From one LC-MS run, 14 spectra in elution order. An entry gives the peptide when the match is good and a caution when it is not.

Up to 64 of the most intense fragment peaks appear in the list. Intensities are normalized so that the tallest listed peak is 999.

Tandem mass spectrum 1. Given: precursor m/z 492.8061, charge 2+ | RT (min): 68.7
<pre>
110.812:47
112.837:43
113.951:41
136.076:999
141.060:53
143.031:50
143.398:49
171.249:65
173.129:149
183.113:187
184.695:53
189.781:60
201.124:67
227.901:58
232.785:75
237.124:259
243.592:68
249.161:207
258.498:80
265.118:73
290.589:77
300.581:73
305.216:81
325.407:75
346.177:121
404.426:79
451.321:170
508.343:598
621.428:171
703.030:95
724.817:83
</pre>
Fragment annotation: none
Top hit: unidentified

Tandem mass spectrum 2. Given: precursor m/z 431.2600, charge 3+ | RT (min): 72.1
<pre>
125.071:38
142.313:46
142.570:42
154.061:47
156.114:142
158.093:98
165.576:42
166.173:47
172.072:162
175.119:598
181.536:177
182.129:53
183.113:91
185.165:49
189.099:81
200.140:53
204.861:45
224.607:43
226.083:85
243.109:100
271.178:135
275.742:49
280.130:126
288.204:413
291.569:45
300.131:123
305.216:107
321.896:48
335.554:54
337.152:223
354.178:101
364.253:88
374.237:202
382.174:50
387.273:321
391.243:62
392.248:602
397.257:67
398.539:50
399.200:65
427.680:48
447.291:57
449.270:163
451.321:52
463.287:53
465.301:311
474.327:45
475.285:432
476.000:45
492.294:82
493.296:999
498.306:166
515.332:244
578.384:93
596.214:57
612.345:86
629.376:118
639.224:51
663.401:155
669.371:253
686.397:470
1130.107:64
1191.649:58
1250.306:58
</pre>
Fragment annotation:
175.119,y1
288.204,y2
387.273,y3
515.332,y4
629.376,y5
686.397,y6
392.248,b1
493.296,b2
663.401,b4
158.093,y1-NH3
271.178,y2-NH3
498.306,y4-NH3
612.345,y5-NH3
669.371,y6-NH3
475.285,b2-H2O
364.253,a1
465.301,a2
578.384,a3
172.072,GN internal
243.109,NQ internal
300.131,GNQ internal
399.200,GNQV internal
305.216,tag ion
Top hit: [TMTpro]-STIGNQVIR
Probability correct: 99%
Also possible: none
Mass error: +0.1 ppm
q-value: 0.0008

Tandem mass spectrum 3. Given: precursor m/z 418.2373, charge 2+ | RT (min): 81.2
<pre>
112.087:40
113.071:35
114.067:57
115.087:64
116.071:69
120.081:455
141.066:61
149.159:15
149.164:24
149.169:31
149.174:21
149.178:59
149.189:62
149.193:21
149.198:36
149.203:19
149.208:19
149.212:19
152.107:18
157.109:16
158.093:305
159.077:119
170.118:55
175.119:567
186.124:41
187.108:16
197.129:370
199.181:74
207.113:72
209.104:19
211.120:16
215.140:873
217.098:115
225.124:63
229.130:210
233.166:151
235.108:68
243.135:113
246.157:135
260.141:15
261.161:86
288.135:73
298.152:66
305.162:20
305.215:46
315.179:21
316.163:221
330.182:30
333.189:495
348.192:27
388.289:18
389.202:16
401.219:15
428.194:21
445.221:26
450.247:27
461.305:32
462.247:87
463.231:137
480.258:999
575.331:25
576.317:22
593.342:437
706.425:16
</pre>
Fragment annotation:
175.119,y1
246.157,y2
333.189,y3
480.258,y4
593.342,y5
243.135,b2
157.109,y1-H2O
158.093,y1-NH3
229.130,y2-NH3
315.179,y3-H2O
316.163,y3-NH3
462.247,y4-H2O
463.231,y4-NH3
575.331,y5-H2O
576.317,y5-NH3
225.124,b2-H2O
215.140,a2
141.066,SA-H2O internal
159.077,SA internal
207.113,FS-CO internal
217.098,FS-H2O internal
233.166,LF-CO internal
235.108,FS internal
261.161,LF internal
330.182,SLF-H2O internal
348.192,SLF internal
112.087,imm. R-NH3
120.081,imm. F
Top hit: [Acetyl]-LSLFSAR
Probability correct: 25%
Also possible: [Acetyl]-LSFLSAR (20%)
These differ by one swap of neighbours.

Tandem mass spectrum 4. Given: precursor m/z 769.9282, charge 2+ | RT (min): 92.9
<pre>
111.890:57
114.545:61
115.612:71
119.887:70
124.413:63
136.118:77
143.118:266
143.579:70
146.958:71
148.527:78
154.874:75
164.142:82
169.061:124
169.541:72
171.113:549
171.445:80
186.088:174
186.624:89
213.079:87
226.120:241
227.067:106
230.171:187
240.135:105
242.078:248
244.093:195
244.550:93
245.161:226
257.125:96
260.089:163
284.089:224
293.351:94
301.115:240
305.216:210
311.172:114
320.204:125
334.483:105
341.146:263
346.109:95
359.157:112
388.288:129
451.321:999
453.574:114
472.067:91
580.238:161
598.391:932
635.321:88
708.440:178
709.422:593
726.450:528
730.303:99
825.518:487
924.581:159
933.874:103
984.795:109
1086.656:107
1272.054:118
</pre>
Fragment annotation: none
Top hit: no reliable match

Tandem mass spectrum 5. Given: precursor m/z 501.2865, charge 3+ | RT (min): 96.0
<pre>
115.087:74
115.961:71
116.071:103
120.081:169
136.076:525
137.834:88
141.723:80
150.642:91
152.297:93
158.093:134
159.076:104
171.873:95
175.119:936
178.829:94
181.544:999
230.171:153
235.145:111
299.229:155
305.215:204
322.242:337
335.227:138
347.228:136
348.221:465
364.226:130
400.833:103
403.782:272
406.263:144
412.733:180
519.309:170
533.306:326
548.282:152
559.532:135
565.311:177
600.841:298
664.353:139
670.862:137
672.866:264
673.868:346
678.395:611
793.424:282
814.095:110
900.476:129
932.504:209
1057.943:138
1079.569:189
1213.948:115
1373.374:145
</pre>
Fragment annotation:
175.119,y1
565.311,y4
678.395,y5
793.424,y6
406.263,b1
412.733,b4^2
533.306,b6^2
158.093,y1-NH3
548.282,y4-NH3
932.504,y7-NH3
1079.569,y8-NH3
120.081,imm. F
136.076,imm. Y
305.215,tag ion
Top hit: [TMTpro]-TFRDLQYVR
Probability correct: 95%
Also possible: none
Mass error: +0.2 ppm
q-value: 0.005

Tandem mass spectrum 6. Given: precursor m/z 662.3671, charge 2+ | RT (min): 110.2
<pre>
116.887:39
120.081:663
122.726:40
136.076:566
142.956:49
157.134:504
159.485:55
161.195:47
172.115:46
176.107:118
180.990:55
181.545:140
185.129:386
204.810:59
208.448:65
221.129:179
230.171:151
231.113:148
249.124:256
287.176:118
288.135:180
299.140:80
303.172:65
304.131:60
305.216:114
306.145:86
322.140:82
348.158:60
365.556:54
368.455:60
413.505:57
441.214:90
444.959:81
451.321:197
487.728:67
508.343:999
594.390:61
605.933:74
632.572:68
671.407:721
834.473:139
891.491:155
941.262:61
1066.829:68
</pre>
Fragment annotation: none
Top hit: not identified

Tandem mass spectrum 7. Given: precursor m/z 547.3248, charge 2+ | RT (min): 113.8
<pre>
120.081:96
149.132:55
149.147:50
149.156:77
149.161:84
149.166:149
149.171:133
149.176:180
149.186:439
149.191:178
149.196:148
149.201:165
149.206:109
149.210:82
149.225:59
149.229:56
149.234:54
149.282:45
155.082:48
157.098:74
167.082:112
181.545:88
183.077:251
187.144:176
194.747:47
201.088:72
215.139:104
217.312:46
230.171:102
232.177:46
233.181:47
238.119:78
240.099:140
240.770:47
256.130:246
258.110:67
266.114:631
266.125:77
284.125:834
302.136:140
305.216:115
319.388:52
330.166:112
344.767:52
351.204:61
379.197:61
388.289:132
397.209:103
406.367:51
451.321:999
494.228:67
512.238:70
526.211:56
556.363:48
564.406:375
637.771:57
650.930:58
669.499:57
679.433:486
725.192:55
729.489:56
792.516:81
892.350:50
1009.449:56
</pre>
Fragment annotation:
451.321,y1
564.406,y2
679.433,y3
792.516,y4
201.088,b2
302.136,b3
183.077,b2-H2O
284.125,b3-H2O
397.209,b4-H2O
512.238,b5-H2O
330.166,TLD internal
305.216,tag ion
Top hit: [Acetyl]-GTTLDIK[TMTpro]
Probability correct: 75%
Also possible: none

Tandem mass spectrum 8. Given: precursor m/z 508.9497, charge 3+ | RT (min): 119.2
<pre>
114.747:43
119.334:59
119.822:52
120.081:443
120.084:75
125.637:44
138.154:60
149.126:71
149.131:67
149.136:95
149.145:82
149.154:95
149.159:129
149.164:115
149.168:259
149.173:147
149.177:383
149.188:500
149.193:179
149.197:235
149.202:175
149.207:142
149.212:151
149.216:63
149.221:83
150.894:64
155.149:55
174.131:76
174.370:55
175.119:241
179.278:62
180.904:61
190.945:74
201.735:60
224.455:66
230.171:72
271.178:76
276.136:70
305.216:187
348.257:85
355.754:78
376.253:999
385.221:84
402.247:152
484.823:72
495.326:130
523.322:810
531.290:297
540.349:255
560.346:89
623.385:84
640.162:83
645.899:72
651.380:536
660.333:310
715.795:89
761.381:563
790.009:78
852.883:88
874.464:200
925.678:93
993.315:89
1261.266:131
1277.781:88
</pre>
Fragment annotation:
175.119,y1
402.247,y3
531.290,y4
660.333,y5
761.381,y6
874.464,y7
376.253,b1
523.322,b2
651.380,b3
271.178,y2-NH3
385.221,y3-NH3
348.257,a1
495.326,a2
623.385,a3
276.136,FQ internal
120.081,imm. F
305.216,tag ion
Top hit: [TMTpro]-AFQLTEENIR
Probability correct: 99%
Also possible: none
Mass error: +0.3 ppm
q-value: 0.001

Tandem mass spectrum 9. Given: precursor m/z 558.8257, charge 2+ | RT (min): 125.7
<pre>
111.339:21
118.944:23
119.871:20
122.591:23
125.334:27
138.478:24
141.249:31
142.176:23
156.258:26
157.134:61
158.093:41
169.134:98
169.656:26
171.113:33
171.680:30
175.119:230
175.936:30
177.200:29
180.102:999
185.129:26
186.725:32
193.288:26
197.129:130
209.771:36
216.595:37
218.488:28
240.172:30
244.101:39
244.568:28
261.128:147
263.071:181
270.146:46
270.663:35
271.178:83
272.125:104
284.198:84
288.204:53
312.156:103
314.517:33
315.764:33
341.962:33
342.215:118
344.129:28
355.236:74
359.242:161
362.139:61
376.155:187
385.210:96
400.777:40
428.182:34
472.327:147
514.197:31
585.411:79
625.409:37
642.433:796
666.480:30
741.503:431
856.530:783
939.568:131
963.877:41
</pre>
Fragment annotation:
175.119,y1
288.204,y2
585.411,y5
642.433,y6
362.139,b3
158.093,y1-NH3
271.178,y2-NH3
625.409,y6-NH3
344.129,b3-H2O
355.236,IGAL internal
Top hit: [Acetyl]-M[Oxidation]ATIGALLLR
Probability correct: 60%
Also possible: none

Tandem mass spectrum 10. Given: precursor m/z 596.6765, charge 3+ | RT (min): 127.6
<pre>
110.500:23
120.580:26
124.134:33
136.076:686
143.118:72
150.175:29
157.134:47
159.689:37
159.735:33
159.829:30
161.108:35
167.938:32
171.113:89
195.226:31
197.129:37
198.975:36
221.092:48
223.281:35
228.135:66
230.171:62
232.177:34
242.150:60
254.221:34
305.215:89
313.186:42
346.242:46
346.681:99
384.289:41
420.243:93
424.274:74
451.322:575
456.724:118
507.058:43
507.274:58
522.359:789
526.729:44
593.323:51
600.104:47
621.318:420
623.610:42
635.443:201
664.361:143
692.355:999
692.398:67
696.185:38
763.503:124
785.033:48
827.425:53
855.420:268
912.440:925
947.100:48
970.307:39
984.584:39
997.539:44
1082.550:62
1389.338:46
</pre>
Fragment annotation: none
Top hit: no peptide assigned

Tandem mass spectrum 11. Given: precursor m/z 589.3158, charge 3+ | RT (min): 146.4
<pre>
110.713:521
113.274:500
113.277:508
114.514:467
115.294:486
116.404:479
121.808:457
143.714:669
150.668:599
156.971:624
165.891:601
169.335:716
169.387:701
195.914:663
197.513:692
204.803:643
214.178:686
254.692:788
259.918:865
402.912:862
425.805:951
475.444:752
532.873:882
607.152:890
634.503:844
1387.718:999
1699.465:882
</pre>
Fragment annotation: none
Top hit: unassigned

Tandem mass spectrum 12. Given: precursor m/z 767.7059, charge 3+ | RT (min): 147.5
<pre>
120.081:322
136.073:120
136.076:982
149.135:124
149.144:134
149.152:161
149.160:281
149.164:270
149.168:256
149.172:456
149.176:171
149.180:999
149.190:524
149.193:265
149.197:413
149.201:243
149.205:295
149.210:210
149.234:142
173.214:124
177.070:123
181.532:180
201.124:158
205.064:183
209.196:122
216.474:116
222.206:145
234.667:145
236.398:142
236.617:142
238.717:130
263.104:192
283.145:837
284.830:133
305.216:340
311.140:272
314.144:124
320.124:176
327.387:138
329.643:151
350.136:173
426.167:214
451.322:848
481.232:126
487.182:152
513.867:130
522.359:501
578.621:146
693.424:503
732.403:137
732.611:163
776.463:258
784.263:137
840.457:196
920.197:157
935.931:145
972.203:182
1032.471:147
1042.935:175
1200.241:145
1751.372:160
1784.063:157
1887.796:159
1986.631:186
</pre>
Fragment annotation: none
Top hit: no confident match

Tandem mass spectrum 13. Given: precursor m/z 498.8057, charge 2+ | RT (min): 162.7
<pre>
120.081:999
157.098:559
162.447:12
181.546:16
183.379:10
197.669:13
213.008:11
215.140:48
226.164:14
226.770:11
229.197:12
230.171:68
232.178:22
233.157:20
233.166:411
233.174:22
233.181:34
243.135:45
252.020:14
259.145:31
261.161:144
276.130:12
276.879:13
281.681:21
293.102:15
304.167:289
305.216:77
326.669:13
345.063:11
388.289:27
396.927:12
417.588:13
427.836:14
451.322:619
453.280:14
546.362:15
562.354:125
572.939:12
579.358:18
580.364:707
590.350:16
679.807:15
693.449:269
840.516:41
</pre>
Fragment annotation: none
Top hit: unknown

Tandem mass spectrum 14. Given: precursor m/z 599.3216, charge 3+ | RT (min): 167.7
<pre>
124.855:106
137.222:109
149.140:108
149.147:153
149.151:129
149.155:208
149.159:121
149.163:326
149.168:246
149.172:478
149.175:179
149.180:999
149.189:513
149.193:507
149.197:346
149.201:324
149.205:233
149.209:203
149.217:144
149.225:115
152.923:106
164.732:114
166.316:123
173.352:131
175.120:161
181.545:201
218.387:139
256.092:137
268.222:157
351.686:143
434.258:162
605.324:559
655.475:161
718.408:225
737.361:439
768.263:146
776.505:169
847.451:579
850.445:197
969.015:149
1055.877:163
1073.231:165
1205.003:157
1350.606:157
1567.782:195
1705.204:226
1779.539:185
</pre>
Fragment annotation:
175.120,y1
737.361,y6
850.445,y7
434.258,b1
605.324,b3
718.408,b4
847.451,b5
Top hit: [TMTpro]-ENGLEVLQEAFSR
Probability correct: 95%
Also possible: none
Mass error: -0.4 ppm
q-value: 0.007

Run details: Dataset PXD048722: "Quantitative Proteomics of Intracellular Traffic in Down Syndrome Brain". This sample is of Mus musculus origin. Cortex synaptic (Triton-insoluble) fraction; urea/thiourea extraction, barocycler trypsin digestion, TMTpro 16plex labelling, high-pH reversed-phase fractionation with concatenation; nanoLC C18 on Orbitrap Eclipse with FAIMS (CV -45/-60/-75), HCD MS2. Enzymatic digestion was performed using trypsin.